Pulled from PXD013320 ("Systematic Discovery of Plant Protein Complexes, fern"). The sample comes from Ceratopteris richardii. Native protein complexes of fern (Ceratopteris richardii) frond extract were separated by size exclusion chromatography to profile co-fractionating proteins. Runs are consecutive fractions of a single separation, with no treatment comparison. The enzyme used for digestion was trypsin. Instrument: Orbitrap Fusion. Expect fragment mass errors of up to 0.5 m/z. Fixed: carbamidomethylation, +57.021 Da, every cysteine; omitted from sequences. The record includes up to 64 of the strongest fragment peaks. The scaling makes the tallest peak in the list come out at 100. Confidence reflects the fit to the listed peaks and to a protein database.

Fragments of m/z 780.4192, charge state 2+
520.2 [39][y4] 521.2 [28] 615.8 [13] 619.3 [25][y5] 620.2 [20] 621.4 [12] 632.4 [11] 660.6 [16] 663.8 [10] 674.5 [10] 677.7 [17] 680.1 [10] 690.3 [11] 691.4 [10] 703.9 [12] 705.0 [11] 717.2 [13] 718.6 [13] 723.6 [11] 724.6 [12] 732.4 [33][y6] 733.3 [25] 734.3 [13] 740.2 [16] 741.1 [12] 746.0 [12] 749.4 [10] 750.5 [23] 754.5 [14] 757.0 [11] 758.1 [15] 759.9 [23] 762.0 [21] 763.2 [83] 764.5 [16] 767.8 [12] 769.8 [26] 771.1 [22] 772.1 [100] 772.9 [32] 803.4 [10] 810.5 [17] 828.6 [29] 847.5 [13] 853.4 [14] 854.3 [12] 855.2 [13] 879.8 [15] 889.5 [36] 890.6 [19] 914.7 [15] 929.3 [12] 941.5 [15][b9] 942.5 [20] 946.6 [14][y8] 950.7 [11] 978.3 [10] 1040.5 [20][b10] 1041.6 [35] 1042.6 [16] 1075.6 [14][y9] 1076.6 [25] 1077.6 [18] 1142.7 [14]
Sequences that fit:
1. AAQTLETLLVTEDR | 90%
Chemical formula: C66H114N18O25
Calculated mass: 1558.8203 Da
Precursor mass error: +2.3 ppm
Intensity explained: 13%
Bonds covered: 5 of 13
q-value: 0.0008
Protein: protein-disulfide reductase (KP509_32G016200, A0A8T2QR32)